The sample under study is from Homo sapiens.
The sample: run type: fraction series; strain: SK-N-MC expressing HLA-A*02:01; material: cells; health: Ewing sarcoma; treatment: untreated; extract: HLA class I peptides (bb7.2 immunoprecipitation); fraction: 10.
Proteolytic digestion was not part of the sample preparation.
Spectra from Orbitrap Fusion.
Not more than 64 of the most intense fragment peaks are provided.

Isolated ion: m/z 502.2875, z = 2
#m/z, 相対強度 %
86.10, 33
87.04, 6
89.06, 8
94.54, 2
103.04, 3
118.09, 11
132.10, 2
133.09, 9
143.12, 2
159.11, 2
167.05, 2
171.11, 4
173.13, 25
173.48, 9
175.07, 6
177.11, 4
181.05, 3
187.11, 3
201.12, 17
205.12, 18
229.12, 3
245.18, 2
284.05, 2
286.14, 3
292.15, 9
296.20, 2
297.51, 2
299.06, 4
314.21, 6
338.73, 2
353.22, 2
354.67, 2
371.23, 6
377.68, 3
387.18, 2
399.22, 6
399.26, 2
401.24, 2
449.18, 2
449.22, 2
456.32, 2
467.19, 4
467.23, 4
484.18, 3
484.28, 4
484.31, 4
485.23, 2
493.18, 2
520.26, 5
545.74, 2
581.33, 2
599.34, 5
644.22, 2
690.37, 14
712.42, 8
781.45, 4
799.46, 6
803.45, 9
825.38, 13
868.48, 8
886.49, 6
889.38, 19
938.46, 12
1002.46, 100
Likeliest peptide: SLIGLDLSSV
Match probability: 99%
Modifications: none | Molecular formula: C44H78N10O16 | Theoretical neutral mass: 1002.5597 Da | Precursor error: +0.7 ppm | Protein's organism: Homo sapiens | Residues the ladder does not order: S1-L2
Peak identities: {"118.09": "y1", "205.12": "y2", "292.15": "y3", "520.26": "y5", "690.37": "y7", "803.45": "y8", "201.12": "b2", "314.21": "b3", "371.23": "b4", "484.31": "b5", "599.34": "b6", "712.42": "b7", "799.46": "b8", "886.49": "b9", "187.11": "y2-18", "296.20": "b3-18", "353.22": "b4-18", "581.33": "b6-18", "781.45": "b8-18", "868.48": "b9-18", "173.13": "a2", "456.32": "a5", "143.12": "int. IG-28", "171.11": "int. IG", "175.07": "int. SS", "229.12": "int. LD", "286.14": "int. GLD", "399.22": "int. IGLD", "86.10": "imm L/I"}